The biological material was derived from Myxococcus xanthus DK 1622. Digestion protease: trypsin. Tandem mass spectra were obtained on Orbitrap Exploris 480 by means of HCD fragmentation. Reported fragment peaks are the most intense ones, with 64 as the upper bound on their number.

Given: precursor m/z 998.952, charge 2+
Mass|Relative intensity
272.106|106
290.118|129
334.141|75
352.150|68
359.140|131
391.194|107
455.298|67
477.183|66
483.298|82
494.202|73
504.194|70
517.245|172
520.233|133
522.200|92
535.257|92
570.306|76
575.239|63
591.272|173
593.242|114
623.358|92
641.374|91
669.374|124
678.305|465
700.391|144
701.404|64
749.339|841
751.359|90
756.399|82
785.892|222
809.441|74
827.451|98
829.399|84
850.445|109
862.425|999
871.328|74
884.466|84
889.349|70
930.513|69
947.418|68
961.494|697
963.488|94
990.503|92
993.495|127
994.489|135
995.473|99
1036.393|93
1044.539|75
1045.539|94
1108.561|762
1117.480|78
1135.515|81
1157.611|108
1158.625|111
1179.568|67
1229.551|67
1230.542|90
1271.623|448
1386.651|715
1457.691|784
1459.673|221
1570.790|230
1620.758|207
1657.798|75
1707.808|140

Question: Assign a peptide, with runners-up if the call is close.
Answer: GMTSYADYFVIASAETDR
Match probability: 99%
Other candidates: nothing close

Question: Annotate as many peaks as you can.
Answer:
y3 +TDR 391.194
y4 +E 520.233
y5 +A 591.272
y6 +S 678.305
y7 +A 749.339
y8 +I 862.425
y9 +V 961.494
y10 +F 1108.561
y11 +Y 1271.623
y12 +D 1386.651
y13 +A 1457.691
y14 +Y 1620.758
b3 +GMT 290.118
b8 889.349
b9 +F 1036.393
b3-18 272.106
b4-18 359.140
b5-18 522.200
b6-18 593.242
b8-18 871.328
b10-18 1117.480
b11-18 1230.542
b14-18 1459.673
internal TSY-18 334.141
internal TSY 352.150

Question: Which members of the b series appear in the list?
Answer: b3, b8 and b9.

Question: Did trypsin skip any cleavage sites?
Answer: Missed sites: 0.

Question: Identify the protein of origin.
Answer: Ribosomal silencing factor RsfS (rsfS, Q1DCX4), residues 35 to 52.

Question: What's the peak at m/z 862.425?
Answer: m/z 862.425 is labelled y8, which refers to the last 8 residues (IASAETDR), charge 1+.